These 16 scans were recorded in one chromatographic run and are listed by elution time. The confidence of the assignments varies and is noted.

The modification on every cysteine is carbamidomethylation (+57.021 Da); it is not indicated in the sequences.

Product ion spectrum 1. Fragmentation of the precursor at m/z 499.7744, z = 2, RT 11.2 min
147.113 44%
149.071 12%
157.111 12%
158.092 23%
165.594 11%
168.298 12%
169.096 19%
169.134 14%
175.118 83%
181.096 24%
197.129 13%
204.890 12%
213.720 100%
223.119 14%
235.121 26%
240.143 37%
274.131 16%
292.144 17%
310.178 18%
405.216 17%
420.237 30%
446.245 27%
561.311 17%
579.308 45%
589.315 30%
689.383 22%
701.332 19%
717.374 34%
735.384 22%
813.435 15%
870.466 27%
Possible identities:
  KGPHPATYK [confident]
Elemental formula: C46H71N13O12
Intensity explained: 31%
Residues whose order the peaks leave open: P3-H4, P5-T7
Marked peaks:
- y1, 147.113
- b2-NH3, 169.096
- internal-GPH, 292.144
- y2, 310.178
- b4, 420.237
- y5-H2O, 561.311
- y5, 579.308
- b7, 689.383
- y7, 813.435
- y8, 870.466

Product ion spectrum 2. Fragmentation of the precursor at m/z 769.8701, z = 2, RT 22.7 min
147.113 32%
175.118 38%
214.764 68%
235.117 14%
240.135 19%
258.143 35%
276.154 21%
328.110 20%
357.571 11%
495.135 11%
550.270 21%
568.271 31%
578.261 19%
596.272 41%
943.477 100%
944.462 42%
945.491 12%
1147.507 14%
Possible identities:
  EESLHPVGEDAVEK [tentative]
Marked peaks:
- y1, 147.113
- internal-HP, 235.117
- y2-H2O, 258.143
- y2, 276.154
- b3-H2O, 328.110
- a5, 568.271
- b5-H2O, 578.261
- b5, 596.272
- y9, 943.477

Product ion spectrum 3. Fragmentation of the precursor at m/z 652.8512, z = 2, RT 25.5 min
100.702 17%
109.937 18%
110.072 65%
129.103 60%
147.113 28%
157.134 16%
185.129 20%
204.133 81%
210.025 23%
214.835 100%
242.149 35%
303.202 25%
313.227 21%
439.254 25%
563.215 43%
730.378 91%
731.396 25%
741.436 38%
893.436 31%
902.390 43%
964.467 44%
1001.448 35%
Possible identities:
  IAGVAYPQGTTAR [fairly confident]
Elemental formula: C57H93N17O18
Intensity explained: 27%
Residues whose order the peaks leave open: I1-A2, P7-R13
Marked peaks:
- a2, 157.134
- b2, 185.129
- b3, 242.149
- y7, 730.378
- y8, 893.436
- y9, 964.467

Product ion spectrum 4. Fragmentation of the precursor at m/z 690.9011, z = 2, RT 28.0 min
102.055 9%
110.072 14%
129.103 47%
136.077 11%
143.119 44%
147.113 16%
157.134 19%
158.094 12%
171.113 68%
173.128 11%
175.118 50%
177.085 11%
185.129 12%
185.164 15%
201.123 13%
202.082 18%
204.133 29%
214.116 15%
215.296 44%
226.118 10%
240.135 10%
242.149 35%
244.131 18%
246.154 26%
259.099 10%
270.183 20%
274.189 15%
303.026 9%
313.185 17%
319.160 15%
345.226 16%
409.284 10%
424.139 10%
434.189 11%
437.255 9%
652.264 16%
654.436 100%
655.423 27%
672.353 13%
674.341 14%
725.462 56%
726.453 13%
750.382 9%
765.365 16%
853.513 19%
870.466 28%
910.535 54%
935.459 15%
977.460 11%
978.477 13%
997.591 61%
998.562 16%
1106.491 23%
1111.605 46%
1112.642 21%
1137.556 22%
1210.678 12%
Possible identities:
  AVVNSGQAPVIVAR [confident]
Elemental formula: C60H105N19O18
Intensity explained: 49%
Residues whose order the peaks leave open: A1-V2, P9-I11
Marked peaks:
- a2, 143.119
- y1-NH3, 158.094
- b2, 171.113
- y1, 175.118
- internal-NS, 202.082
- internal-VN, 214.116
- y2, 246.154
- b3, 270.183
- internal-VVN, 313.185
- y3, 345.226
- y6, 654.436
- y7, 725.462
- y8, 853.513
- y9, 910.535
- y10, 997.591
- y11, 1111.605
- y12, 1210.678

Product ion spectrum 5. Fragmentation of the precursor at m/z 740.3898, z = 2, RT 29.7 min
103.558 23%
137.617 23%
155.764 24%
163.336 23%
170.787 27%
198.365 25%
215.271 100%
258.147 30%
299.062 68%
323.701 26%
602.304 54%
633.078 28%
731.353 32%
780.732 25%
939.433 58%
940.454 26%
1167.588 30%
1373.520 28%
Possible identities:
  LTVGAVAHEGPMAAR [tentative]
Marked peaks:
- internal-TVG, 258.147
- y6, 602.304
- y7, 731.353
- y9, 939.433

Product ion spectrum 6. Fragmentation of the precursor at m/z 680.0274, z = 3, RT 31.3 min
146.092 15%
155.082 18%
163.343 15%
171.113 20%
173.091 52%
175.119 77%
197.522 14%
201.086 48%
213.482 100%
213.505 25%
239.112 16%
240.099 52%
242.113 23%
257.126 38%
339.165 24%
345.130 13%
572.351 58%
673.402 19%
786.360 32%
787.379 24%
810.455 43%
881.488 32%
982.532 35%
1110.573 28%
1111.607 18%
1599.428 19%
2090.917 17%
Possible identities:
  AEQQVASTLQTAHEQLKR [fairly confident]
Elemental formula: C85H144N28O30
Intensity explained: 35%
Residues whose order the peaks leave open: A1-E2, Q3-Q10, E14-K17
Marked peaks:
- a2, 173.091
- y1, 175.119
- b2, 201.086
- y5, 673.402
- y6, 810.455
- y7, 881.488
- y8, 982.532

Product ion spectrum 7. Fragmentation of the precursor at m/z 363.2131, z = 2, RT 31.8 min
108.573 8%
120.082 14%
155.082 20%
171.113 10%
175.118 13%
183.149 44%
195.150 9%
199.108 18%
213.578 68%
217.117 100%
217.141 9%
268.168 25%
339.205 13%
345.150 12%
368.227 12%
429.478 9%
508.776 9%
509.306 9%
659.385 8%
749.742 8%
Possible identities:
  LGPIGAPT [fairly confident]
Elemental formula: C33H56N8O10
Intensity explained: 42%
Residues whose order the peaks leave open: L1-G2, I4-A6, P7-T8
Marked peaks:
- b2, 171.113
- y2-H2O, 199.108
- y2, 217.117
- b3, 268.168
- internal-PIGA, 339.205
- b6, 509.306

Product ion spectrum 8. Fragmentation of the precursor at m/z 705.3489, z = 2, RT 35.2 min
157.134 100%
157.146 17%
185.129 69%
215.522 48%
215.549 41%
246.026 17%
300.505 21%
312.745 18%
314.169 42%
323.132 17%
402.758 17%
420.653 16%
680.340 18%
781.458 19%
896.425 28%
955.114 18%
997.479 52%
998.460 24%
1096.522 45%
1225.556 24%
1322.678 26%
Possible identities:
  AIEVTSEEVYNR [fairly confident]
Elemental formula: C60H96N16O23
Intensity explained: 48%
Residues whose order the peaks leave open: A1-I2, V4-T5, S6-E7, E8-R12
Marked peaks:
- a2, 157.134
- b2, 185.129
- b3, 314.169
- y5, 680.340
- y7, 896.425
- y9, 1096.522
- y10, 1225.556

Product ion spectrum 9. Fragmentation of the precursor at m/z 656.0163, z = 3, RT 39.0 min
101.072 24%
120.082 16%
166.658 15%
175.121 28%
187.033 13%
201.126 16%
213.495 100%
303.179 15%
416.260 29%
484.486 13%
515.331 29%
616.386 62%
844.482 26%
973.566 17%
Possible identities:
  IDGTHQTLQGADLTVIGAR [fairly confident]
Elemental formula: C83H140N26O29
Intensity explained: 57%
Residues whose order the peaks leave open: I1-A11, D12-L13, G17-A18
Marked peaks:
- immonium Q, 101.072
- y1, 175.121
- a2, 201.126
- y3, 303.179
- y4, 416.260
- y5, 515.331
- y6, 616.386
- y8, 844.482

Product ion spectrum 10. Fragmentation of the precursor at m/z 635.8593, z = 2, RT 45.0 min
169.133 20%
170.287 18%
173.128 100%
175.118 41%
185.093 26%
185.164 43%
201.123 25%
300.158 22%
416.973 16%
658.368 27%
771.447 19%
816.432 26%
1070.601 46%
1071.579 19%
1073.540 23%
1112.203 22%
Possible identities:
  TVGELIQNQIR [fairly confident]
Elemental formula: C54H95N17O18
Intensity explained: 52%
Residues whose order the peaks leave open: T1-V2, G3-L5, Q7-I10
Marked peaks:
- a2, 173.128
- y1, 175.118
- b2, 201.123
- y5, 658.368
- y6, 771.447
- y9, 1070.601

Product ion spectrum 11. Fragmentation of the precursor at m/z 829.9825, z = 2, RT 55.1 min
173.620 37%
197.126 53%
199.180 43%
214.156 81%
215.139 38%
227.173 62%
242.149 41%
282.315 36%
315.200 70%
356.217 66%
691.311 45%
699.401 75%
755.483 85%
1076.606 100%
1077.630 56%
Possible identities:
  ILELNPSHPLVTGLR [fairly confident]
Elemental formula: C75H127N21O21
Intensity explained: 40%
Residues whose order the peaks leave open: L4-N5, P6-H8, P9-R15
Marked peaks:
- a2, 199.180
- b2, 227.173
- b3, 356.217
- y7, 755.483
- y10, 1076.606

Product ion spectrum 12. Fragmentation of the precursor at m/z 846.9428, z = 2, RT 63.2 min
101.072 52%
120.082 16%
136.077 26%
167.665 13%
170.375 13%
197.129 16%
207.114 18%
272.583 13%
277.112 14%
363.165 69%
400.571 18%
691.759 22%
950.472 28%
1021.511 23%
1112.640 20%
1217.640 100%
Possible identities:
  YAQLPVAPMGFIETR [fairly confident]
Elemental formula: C78H121N19O21S
Intensity explained: 75%
Residues whose order the peaks leave open: Y1-Q3, P5-V6, P8-R15
Marked peaks:
- immonium Q, 101.072
- immonium F, 120.082
- immonium Y, 136.077
- internal-PV, 197.129
- a2, 207.114
- b3, 363.165
- y8, 950.472
- y9, 1021.511
- y11, 1217.640

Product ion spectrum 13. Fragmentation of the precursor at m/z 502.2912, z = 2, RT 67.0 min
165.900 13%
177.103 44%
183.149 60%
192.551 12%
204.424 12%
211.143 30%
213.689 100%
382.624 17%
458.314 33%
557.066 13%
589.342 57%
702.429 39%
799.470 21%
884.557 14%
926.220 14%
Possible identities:
  GFPLMLVAR [fairly confident]
Elemental formula: C47H78N12O10S
Intensity explained: 36%
Residues whose order the peaks leave open: G1-P3, L6-R9
Marked peaks:
- a2, 177.103
- y4, 458.314
- y5, 589.342
- y6, 702.429

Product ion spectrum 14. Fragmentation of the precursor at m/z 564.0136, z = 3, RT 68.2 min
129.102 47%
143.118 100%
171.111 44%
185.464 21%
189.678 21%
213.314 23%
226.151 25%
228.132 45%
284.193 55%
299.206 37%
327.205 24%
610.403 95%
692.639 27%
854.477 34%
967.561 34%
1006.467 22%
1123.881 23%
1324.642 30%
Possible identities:
  GLGVIGLLIEDPKPLR [fairly confident]
Elemental formula: C78H136N20O21
Intensity explained: 53%
Residues whose order the peaks leave open: G1-L2, I5-L7, E10-R16
Marked peaks:
- a2, 143.118
- b2, 171.111
- b3, 228.132
- b4, 327.205
- b7, 610.403
- y7, 854.477
- y8, 967.561

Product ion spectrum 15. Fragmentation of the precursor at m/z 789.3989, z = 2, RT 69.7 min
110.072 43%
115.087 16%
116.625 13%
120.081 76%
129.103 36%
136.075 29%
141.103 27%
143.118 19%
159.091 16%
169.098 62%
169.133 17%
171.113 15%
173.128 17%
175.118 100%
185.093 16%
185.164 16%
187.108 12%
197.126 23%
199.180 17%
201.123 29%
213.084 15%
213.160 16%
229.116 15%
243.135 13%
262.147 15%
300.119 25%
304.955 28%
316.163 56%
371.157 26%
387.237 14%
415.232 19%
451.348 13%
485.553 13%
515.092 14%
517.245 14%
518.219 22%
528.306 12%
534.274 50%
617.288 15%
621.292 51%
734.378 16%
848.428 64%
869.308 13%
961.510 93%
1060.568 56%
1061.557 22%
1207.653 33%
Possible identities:
  SDPAFVLNLSPFDR [confident]
Elemental formula: C72H108N18O22
Intensity explained: 67%
Residues whose order the peaks leave open: S1-P3, P11-D13
Marked peaks:
- immonium F, 120.081
- internal-PA-CO, 141.103
- internal-PA, 169.098
- internal-LS-CO, 173.128
- y1, 175.118
- internal-SP, 185.093
- internal-VL-CO, 185.164
- internal-LS, 201.123
- internal-VL, 213.160
- b3, 300.119
- internal-PAF, 316.163
- b4, 371.157
- internal-PAFV, 415.232
- y4-NH3, 517.245
- b5, 518.219
- y4, 534.274
- b6, 617.288
- y5, 621.292
- y6, 734.378
- y7, 848.428
- y8, 961.510
- y9, 1060.568
- y10, 1207.653

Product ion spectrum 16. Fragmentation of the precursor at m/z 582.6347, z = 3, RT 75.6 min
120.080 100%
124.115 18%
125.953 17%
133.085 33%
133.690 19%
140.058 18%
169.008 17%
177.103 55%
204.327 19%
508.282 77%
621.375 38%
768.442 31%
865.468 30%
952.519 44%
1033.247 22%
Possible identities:
  GFFDDLVSPFLGLYR [fairly confident]
Elemental formula: C85H120N18O22
Intensity explained: 64%
Residues whose order the peaks leave open: G1-V7, S8-P9, G12-R15
Marked peaks:
- immonium F, 120.080
- a2, 177.103
- y4, 508.282
- y5, 621.375
- y6, 768.442
- y8, 952.519

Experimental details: The sample comes from Mycobacterium tuberculosis. Proteogenomic and multi-omics characterisation of Mycobacterium tuberculosis strain RUS_B0, a representative of the Beijing B0/W148 cluster, compared with reference strain H37Rv. Label-free proteomics of cultured cells was combined with genome and RNA-seq data to find expression differences, correct gene start sites and identify new genes; the H37Rv proteome came from a separate dataset. Recorded for this sample: material: cells; medium: Middlebrook 7H9 with OADC; extract: whole-cell lysate, in-gel trypsin digest. The protein sample was treated with trypsin for digestion. Instrument: Q Exactive.